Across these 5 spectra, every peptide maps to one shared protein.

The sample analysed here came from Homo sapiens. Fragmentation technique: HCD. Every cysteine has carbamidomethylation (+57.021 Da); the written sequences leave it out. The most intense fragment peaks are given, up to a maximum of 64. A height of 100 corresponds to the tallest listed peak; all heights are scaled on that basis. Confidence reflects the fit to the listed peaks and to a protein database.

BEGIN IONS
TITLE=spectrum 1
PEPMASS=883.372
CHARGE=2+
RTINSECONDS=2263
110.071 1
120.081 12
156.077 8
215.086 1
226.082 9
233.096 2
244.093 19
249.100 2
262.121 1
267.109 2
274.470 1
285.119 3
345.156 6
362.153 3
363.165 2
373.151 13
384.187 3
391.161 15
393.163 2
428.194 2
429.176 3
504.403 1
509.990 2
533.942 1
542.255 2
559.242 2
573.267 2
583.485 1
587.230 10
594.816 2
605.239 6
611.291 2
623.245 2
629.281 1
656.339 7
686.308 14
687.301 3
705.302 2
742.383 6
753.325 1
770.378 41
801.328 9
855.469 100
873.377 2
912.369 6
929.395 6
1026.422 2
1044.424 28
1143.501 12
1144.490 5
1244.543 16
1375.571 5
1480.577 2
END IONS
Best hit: ENFMTVDQDGSGTVEH [high, 99%]
Annotation:
imm. H	110.071
imm. F	120.081
y1+	156.077
internal MT-H2O	215.086
b2-H2O+	226.082
internal MT	233.096
b2+	244.093
internal NF	262.121
y2-H2O+	267.109
y2+	285.119
a3+	363.165
b3-H2O+	373.151
y3+	384.187
b3+	391.161
y5+	542.255
b5-H2O+	605.239
b5+	623.245
y6+	629.281
y7+	686.308
b6-NH3+	705.302
y14-NH3++	753.325
y8+	801.328
y9-NH3+	912.369
y9+	929.395
y10-H2O+	1026.422
y10+	1044.424
y11+	1143.501
y12+	1244.543
y13+	1375.571

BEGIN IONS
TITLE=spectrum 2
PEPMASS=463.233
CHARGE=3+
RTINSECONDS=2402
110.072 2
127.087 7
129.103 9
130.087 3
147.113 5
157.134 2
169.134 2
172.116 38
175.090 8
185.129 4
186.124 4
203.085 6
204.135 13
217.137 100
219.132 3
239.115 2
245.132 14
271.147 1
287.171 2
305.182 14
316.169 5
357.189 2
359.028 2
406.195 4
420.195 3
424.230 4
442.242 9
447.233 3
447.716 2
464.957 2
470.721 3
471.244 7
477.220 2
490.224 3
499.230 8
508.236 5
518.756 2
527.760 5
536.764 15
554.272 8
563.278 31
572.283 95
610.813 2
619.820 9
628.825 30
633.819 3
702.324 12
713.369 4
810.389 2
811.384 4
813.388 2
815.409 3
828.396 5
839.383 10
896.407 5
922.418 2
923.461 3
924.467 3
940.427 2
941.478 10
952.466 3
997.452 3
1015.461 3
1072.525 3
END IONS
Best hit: MIAMLDRDHTGK [high, 99%]
Annotation:
imm. H	110.072
y1-H2O+	129.103
y1-NH3+	130.087
y1+	147.113
internal IA-CO	157.134
internal AM-CO	175.090
internal IA	185.129
y2-H2O+	186.124
internal AM	203.085
y2+	204.135
a2+	217.137
internal HT	239.115
b2+	245.132
y3-H2O+	287.171
y3+	305.182
b3+	316.169
y6++	357.189
y4-H2O+	424.230
y4+	442.242
y8++	471.244
y9-H2O++	527.760
y9++	536.764
y10-H2O++	563.278
y10++	572.283
y11-H2O++	619.820
y11++	628.825
y6+	713.369
y7-H2O+	810.389
y7+	828.396
y8+	941.478
y9+	1072.525

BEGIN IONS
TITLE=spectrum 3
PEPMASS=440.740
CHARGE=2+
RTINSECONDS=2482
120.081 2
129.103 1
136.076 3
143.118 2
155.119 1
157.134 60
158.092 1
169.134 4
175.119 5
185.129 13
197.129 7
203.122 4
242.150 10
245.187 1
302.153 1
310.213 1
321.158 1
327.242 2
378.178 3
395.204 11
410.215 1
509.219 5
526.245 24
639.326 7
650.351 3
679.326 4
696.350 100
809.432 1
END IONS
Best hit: AIGLMGYR [high, 99%]
Annotation:
imm. Y	136.076
a2+	157.134
y1-NH3+	158.092
y1+	175.119
b2+	185.129
b3+	242.150
internal GLM	302.153
y2-NH3+	321.158
y3-NH3+	378.178
y3+	395.204
y4-NH3+	509.219
y4+	526.245
y5+	639.326
y6-NH3+	679.326
y6+	696.350
y7+	809.432

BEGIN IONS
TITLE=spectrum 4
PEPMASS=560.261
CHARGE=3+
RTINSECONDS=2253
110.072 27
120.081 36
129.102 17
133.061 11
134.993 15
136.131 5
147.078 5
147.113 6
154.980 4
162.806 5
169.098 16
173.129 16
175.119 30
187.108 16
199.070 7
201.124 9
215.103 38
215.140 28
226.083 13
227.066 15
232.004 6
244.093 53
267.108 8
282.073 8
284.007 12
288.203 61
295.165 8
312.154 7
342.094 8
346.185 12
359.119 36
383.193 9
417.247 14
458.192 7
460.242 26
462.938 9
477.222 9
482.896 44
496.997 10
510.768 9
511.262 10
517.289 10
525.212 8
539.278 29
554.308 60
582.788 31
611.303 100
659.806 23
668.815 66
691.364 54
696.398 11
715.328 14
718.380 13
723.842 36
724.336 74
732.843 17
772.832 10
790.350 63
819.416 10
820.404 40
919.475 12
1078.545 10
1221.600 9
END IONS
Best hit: VDQDGSGTVEHHELR [fairly high, 90%]
Annotation:
imm. H	110.072
internal TV-CO	173.129
y1+	175.119
a2+	187.108
internal TV	201.124
b2+	215.103
internal DQ	244.093
internal EH	267.108
y2+	288.203
y5++	346.185
internal DQD	359.119
y3+	417.247
b4+	458.192
y7++	460.242
y8++	510.768
y9++	539.278
y4+	554.308
y10++	582.788
y11++	611.303
y12-H2O++	659.806
y12++	668.815
y5+	691.364
y13-H2O++	723.842
y13-NH3++	724.336
y13++	732.843
y14++	790.350
y6+	820.404
y7+	919.475
y11+	1221.600

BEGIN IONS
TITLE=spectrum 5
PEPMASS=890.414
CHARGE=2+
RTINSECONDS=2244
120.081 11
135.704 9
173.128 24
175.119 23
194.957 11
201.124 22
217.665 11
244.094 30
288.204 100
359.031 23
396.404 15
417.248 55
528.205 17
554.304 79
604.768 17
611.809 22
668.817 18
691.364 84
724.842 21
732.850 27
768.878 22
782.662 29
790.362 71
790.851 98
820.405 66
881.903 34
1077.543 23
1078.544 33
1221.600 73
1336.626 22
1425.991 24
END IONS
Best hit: TVDQDGSGTVEHHELR [high, 99%]
Annotation:
a2+	173.128
y1+	175.119
b2+	201.124
internal DQ	244.094
y2+	288.204
y3+	417.248
y4+	554.304
b12-H2O++	604.768
y12++	668.817
y5+	691.364
y13++	732.850
y14++	790.362
y6+	820.405
parent-NH3++	881.903
y9+	1077.543
y11+	1221.600
y12+	1336.626

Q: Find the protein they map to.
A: Grancalcin (GCA, P28676).

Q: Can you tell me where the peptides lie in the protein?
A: MIAMLDRDHTGK (97-108), ENFMTVDQDGSGTVEH (126-141), TVDQDGSGTVEHHELR (130-145), VDQDGSGTVEHHELR (131-145), AIGLMGYR (147-154).

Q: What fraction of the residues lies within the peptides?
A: Sequence coverage: 40/217 residues, 18%.